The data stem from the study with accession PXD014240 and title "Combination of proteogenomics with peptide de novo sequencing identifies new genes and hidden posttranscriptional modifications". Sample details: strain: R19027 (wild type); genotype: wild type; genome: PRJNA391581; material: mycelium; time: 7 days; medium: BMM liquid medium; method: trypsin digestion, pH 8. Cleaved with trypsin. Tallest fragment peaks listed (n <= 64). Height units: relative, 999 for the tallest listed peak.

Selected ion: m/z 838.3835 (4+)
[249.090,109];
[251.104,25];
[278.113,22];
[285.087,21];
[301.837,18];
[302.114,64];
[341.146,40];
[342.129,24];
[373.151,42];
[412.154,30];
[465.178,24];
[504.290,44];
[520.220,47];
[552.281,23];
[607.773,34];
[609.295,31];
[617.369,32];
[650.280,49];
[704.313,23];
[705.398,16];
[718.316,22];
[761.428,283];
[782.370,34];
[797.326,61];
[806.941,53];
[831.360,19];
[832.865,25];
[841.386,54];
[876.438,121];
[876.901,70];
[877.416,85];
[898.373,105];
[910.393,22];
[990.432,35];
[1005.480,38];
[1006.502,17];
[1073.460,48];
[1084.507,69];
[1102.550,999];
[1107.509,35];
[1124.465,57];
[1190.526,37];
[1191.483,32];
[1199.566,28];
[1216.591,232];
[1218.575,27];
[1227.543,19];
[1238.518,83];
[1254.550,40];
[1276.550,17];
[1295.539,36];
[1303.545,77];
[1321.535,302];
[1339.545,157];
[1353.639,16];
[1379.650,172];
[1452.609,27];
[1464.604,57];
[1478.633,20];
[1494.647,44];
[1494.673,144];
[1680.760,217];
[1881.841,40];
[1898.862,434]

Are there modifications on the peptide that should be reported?
Yes, report oxidation on M2.

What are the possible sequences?
TM[Oxidation]YFTHTPENTIFAWDYNPEDGSLSNKR
Probability correct: 99%

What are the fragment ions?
[(1102.550, "y10"), (1898.862, "y16"), (1321.535, "b11-H2O"), (761.428, "y7"), (1216.591, "y11"), (1680.760, "y14"), (1379.650, "y12"), (1339.545, "b11"), (1494.673, "y13"), (876.438, "y8"), (249.090, "b2"), (898.373, "b7"), (1238.518, "b10"), (302.114, "internal WD"), (797.326, "b6"), (1124.465, "b9"), (520.220, "internal FAWD"), (504.290, "y4"), (373.151, "internal AWD"), (341.146, "internal PEN"), (1881.841, "y16-NH3"), (1005.480, "y9"), (1295.539, "b21++"), (617.369, "y5"), (412.154, "b3"), (1199.566, "y11-NH3"), (1218.575, "y21-NH3++"), (342.129, "internal PED"), (465.178, "internal WDY"), (278.113, "internal YN"), (718.316, "b12-NH3++")]